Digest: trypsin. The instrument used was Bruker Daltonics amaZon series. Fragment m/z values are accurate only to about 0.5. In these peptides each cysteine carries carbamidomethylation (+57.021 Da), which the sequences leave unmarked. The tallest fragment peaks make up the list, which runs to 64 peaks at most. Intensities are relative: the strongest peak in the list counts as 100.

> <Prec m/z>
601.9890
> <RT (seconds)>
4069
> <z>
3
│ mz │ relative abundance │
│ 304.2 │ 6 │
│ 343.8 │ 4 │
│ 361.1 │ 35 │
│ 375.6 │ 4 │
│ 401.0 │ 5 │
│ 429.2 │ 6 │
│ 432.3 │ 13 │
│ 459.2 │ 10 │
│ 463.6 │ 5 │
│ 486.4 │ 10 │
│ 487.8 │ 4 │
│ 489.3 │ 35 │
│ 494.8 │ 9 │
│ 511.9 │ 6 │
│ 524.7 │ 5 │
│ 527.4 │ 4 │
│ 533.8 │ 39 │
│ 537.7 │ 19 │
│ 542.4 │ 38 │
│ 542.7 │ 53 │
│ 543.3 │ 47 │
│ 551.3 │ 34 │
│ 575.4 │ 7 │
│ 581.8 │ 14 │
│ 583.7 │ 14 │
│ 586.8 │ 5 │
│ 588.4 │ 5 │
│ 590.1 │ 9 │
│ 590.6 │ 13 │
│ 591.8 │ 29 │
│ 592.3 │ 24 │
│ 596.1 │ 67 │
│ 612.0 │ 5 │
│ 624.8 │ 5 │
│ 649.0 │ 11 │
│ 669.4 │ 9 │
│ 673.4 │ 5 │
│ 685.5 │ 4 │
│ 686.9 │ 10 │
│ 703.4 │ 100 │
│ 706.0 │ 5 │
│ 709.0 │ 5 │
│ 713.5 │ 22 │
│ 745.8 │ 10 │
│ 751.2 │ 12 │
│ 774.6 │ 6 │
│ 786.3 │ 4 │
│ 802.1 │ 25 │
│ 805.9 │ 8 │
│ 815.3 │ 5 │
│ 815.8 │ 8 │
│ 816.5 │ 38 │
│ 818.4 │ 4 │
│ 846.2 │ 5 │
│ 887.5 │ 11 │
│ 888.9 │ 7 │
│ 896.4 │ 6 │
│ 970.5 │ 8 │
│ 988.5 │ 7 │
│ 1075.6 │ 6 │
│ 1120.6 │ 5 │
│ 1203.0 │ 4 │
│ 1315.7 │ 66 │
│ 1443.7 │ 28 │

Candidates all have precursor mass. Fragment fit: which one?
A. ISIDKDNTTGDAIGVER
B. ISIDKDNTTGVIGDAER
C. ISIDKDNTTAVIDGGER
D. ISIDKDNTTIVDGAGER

ISIDKDNTTIVDGAGER, listed as D. b and y ions matched in the spectrum: 13 for A, 14 for B, 15 for C and 21 for D.

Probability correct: 0.99
Peak identities: 304.2 -> y2+, 361.1 -> y3+, 432.3 -> y4+, 489.3 -> y5+, 703.4 -> y7+, 816.5 -> y8+, 459.2 -> y9++, 745.8 -> y14++, 846.2 -> y16++, 429.2 -> b4+, 786.3 -> b7+, 887.5 -> b8+, 988.5 -> b9+, 494.8 -> b9++, 551.3 -> b10++, 1315.7 -> b12+, 686.9 -> b13++, 1443.7 -> b14+, 751.2 -> b15++, 815.3 -> b16++, 970.5 -> b9-H2O+, 542.4 -> b10-H2O++, 591.8 -> b11-H2O++, 713.5 -> b14-H2O++, 596.1 -> prec-H2O+++